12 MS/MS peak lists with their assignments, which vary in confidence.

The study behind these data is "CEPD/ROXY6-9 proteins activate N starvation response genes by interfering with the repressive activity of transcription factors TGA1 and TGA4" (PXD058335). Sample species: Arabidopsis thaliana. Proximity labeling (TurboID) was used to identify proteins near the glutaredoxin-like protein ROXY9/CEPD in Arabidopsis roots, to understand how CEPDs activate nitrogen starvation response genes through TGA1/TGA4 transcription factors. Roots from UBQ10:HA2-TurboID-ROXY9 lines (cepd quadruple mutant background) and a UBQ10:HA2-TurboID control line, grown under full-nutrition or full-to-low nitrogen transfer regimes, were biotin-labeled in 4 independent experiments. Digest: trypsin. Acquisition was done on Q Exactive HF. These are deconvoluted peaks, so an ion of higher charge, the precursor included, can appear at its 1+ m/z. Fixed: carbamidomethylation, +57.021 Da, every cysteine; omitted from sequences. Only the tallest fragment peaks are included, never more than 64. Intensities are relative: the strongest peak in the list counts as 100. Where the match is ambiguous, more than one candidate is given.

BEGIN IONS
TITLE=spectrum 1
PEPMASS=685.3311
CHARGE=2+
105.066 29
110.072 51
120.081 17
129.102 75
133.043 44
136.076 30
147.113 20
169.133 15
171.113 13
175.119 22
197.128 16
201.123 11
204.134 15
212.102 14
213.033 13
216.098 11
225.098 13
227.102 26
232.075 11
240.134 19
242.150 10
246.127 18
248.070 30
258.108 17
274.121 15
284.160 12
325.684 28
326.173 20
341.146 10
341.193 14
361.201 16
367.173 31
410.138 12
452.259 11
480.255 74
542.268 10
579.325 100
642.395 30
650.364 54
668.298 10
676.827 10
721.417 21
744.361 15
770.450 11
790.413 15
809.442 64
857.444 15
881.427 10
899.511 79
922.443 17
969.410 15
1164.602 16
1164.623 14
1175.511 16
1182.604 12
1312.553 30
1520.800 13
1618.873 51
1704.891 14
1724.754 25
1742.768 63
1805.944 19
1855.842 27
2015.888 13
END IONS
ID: unassigned

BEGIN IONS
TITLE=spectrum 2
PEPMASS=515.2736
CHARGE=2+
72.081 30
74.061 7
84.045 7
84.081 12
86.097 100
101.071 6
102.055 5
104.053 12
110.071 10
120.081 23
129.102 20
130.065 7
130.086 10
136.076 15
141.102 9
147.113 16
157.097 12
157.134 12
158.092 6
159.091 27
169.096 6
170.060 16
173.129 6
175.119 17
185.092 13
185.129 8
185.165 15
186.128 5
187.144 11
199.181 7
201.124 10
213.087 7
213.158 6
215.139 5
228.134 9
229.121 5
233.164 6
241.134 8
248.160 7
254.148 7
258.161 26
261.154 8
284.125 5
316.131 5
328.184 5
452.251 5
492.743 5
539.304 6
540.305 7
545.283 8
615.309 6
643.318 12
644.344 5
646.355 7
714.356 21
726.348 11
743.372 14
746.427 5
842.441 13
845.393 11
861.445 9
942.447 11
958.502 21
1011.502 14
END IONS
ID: APDMAGLINK 0.75; else something else 0.25
Ions assigned: y1 = 147.113; y2 = 261.154; y7 = 746.427; y8 = 861.445; y9 = 958.502; b2 = 169.096; b3 = 284.125; y1-H2O = 129.102; y1-NH3 = 130.086; a2 = 141.102; imm. K-NH3 = 84.081; imm. L/I = 86.097; imm. M = 104.053

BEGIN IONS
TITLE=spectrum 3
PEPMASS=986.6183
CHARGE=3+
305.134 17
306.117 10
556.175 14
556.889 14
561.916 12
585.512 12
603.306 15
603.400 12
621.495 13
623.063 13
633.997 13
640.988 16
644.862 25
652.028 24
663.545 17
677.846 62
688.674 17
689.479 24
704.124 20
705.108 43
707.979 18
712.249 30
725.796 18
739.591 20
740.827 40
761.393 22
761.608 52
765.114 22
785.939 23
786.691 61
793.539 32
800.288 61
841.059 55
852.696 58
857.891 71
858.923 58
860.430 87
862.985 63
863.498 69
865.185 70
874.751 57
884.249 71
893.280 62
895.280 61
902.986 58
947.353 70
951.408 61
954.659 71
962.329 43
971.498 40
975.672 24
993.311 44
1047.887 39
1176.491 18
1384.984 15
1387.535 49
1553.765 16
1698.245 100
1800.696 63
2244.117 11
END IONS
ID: no reliable match

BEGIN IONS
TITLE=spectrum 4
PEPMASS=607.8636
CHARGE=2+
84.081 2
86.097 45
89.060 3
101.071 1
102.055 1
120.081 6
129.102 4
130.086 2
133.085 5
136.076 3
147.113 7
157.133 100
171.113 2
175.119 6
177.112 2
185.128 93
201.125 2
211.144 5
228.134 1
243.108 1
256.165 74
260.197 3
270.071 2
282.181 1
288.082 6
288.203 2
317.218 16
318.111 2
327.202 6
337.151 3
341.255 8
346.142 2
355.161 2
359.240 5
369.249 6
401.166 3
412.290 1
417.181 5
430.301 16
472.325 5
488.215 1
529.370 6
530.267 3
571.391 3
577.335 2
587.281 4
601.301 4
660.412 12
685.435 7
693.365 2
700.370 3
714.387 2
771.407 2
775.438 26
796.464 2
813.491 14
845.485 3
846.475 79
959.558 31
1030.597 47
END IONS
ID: unknown

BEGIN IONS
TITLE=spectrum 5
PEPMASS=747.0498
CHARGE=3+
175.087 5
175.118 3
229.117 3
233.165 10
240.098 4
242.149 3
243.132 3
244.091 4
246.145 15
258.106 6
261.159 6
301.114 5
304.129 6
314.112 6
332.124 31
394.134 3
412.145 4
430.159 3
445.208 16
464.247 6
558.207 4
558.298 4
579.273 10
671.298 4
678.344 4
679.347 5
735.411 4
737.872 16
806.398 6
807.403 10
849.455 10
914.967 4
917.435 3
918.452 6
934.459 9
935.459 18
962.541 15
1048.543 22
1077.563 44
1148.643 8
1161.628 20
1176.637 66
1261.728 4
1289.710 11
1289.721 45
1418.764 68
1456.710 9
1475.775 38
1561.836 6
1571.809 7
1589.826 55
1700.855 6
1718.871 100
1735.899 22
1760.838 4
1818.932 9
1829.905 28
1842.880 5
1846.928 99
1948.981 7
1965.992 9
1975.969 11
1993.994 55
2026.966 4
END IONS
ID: unknown

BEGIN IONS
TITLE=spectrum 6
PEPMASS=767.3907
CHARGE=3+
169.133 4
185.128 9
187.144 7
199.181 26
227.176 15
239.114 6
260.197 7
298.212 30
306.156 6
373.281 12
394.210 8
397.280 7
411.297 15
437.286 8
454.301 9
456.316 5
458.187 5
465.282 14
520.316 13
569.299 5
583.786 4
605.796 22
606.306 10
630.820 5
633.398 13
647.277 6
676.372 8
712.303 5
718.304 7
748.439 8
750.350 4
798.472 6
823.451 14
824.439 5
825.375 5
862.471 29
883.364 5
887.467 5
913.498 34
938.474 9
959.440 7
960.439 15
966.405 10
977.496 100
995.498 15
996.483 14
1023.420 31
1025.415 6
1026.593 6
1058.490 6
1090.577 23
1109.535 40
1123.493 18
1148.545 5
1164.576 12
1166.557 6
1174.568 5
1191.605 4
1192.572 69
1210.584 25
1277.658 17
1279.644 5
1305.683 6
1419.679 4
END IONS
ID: no reliable match

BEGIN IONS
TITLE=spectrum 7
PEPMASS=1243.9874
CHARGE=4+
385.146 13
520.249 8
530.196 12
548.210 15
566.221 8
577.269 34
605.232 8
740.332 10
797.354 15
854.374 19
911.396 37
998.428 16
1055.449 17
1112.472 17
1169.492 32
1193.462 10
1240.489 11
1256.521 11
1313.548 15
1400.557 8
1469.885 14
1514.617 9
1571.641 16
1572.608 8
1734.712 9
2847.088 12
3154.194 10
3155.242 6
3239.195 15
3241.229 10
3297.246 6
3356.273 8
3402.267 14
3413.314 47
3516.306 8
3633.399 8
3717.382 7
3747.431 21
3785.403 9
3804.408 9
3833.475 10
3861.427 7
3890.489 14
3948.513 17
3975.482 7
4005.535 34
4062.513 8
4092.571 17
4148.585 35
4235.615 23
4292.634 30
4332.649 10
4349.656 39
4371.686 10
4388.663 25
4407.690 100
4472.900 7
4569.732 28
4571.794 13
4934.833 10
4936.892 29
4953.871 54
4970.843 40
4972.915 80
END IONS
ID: none found

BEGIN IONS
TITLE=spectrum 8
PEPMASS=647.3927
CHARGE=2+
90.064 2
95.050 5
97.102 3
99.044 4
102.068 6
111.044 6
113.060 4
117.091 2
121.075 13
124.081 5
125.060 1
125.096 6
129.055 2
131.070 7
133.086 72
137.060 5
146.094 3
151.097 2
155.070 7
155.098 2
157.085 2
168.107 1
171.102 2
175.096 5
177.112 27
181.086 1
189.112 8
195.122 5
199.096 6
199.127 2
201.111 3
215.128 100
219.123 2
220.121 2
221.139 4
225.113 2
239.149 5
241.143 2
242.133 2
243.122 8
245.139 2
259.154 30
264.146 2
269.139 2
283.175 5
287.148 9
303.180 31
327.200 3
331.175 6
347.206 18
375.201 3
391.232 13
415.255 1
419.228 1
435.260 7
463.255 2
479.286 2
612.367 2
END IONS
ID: unknown

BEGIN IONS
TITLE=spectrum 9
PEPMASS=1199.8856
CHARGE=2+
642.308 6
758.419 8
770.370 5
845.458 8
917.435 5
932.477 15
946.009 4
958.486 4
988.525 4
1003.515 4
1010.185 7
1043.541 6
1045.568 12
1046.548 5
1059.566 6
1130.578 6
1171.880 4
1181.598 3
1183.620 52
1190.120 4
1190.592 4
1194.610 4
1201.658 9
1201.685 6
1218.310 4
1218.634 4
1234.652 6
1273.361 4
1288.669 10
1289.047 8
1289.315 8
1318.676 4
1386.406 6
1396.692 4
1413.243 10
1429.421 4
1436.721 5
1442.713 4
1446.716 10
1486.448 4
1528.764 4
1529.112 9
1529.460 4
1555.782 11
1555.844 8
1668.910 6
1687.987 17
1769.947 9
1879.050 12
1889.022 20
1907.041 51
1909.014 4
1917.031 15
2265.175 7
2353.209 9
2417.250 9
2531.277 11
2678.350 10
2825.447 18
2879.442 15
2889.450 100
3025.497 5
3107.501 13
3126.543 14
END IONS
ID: no peptide assigned

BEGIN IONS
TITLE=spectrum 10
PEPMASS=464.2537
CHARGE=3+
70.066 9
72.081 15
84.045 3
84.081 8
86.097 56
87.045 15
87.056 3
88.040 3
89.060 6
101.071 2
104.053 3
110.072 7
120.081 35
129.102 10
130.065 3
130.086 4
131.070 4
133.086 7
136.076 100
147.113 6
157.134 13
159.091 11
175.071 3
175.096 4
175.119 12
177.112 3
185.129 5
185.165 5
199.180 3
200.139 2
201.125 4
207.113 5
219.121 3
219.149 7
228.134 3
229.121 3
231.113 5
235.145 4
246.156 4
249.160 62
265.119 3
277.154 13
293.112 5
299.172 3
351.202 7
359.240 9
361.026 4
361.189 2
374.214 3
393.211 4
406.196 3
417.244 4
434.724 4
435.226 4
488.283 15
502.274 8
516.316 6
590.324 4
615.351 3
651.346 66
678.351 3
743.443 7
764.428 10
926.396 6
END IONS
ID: KGSGIFWLQQAR 0.55; else something else 0.45
Ions assigned: y1 = 175.119; y2 = 246.156; y3 = 374.214; y4 = 502.274; y5 = 615.351; b6 = 590.324; imm. Q-NH3 = 84.045; imm. K-NH3 = 84.081; imm. L/I = 86.097; imm. Q = 101.071; imm. F = 120.081; imm. W = 159.091

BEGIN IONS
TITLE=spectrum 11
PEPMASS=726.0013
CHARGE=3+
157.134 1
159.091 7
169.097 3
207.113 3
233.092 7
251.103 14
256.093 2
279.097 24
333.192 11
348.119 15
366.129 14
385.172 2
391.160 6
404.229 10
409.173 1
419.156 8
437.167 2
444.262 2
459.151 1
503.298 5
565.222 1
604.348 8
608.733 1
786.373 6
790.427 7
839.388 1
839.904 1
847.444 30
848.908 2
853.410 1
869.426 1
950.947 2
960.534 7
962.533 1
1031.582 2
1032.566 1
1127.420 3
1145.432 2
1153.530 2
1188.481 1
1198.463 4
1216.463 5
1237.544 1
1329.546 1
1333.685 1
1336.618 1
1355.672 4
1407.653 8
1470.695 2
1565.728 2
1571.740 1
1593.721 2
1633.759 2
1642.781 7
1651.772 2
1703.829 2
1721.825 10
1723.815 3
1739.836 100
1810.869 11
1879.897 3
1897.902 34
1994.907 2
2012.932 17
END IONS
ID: no reliable match

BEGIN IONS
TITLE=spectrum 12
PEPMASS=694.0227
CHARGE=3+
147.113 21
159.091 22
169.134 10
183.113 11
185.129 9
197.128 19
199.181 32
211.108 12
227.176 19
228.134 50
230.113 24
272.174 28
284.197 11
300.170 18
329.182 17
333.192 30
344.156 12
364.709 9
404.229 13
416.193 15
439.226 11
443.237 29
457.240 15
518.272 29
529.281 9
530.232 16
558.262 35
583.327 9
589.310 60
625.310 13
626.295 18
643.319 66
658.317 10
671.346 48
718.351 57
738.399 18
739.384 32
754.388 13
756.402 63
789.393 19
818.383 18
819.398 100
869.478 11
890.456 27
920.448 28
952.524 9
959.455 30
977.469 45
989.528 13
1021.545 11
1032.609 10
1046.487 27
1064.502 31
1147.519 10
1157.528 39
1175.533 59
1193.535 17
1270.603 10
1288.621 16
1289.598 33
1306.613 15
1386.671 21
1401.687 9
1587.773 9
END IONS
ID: not identified